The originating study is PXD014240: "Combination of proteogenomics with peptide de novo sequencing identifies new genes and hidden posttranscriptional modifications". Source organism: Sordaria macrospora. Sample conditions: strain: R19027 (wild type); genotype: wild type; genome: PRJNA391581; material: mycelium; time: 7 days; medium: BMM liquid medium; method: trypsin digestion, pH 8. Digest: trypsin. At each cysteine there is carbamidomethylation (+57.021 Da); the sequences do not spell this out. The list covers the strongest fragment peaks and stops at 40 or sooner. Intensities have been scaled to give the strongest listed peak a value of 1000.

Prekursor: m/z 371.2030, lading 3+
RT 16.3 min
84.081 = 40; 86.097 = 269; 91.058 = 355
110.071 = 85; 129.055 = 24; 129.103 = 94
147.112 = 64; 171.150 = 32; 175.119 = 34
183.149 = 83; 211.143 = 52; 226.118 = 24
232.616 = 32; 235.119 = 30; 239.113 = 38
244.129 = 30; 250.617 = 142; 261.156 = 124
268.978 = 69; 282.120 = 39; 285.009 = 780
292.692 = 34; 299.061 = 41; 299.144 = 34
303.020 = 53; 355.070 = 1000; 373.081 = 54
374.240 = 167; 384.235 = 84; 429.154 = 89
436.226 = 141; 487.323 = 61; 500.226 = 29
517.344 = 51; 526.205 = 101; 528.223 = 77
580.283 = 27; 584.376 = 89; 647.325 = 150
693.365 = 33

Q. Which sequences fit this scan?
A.
- GSHM[+15.9949]VPILNK (confidence 0.99)

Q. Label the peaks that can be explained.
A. 84.08 is imm K-NH3 | 86.10 is imm L/I | 110.07 is imm H | 129.10 is y1-H2O | 147.11 is y1 | 244.13 is y2-NH3 | 261.16 is y2 | 282.12 is b3 | 292.69 is y5^2 | 374.24 is y3 | 429.15 is b4 | 487.32 is y4 | 500.23 is a5 | 528.22 is b5 | 584.38 is y5

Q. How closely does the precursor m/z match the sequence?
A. Using the theoretical m/z of 371.2025, one obtains an error of +1.4 ppm.